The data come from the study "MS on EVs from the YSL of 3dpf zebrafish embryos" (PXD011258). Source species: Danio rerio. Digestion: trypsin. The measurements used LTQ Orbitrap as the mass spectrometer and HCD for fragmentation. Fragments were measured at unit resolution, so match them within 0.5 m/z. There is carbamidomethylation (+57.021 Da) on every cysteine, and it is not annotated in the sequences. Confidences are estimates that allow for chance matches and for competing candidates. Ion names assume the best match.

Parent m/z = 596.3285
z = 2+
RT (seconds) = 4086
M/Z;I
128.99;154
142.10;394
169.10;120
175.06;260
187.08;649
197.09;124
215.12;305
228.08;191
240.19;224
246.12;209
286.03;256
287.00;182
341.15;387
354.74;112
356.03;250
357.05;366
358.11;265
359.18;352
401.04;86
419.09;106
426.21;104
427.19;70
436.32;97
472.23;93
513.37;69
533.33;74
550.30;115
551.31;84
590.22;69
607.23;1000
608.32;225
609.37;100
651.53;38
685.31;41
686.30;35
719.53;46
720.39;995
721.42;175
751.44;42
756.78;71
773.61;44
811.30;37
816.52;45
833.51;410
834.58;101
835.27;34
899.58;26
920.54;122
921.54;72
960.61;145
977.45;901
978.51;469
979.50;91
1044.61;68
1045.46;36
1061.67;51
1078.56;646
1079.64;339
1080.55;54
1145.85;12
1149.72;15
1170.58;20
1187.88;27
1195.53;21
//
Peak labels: y(1) 175.06 | y(3) 436.32 | y(4) 550.30 | y(5) 607.23 | y(6) 720.39 | y(7) 833.51 | y(8) 920.54 | y(9) 977.45 | y(10) 1078.56 | b(2) 215.12 | b(4) 359.18 | b(5) 472.23 | y(4)-NH3 533.33 | y(5)-NH3 590.22 | y(7)-NH3 816.52 | y(10)-NH3 1061.67 | b(2)-H2O 197.09 | b(4)-H2O 341.15 | a(2) 187.08 | y(5) isotope 608.32 | y(6) isotope 721.42 | y(7) isotope 834.58 | y(8) isotope 921.54 | y(9) isotope 978.51 | y(10) isotope 1079.64
Potential peptides:
1. ITGSLLGNNFR (confident)
Mods: none
Formula: C52H86N16O16
Calculated monoisotopic mass: 1190.6408 Da
Precursor mass error: +1.4 ppm
Bonds covered: 9 of 10
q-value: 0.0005
Observed mass: 1190.642 Da
Residues whose order the peaks leave open: N9-F10